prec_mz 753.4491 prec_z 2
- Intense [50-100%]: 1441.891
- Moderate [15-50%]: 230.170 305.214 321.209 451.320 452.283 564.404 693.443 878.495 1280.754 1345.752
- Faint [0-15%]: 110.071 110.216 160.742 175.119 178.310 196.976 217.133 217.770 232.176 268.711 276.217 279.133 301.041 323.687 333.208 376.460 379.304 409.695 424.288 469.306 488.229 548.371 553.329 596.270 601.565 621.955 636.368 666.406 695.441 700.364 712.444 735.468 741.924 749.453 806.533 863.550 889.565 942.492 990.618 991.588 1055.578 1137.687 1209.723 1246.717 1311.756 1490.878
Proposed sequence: [TMTpro]-FTM[Oxidation]IEIK[TMTpro]
Match confidence: high
Modifications: a TMTpro tag on the N-terminus, oxidation on M3 and a TMTpro tag on K7 | Share of listed intensity explained: 41% | Bonds covered: 6 of 6 | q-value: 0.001 | From protein: Rho GTPase-activating protein 24 (Arhgap24, Q8C4V1) | Location: 693-699 | Residues whose order the peaks leave open: none
Interpreted peaks: 305.214: tag ion, 424.288: a1, 451.320: y1, 452.283: b1, 553.329: b2, 564.404: y2, 636.368: b3-CH4SO, 693.443: y3, 700.364: b3, 749.453: b4-CH4SO, 806.533: y4, 878.495: b5-CH4SO, 889.565: y5-CH4SO, 942.492: b5, 990.618: y6-CH4SO, 1055.578: b6

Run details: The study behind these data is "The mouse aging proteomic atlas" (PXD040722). Source organism: Mus musculus. The proteins had been digested by trypsin. MS instrument: Orbitrap Fusion Lumos.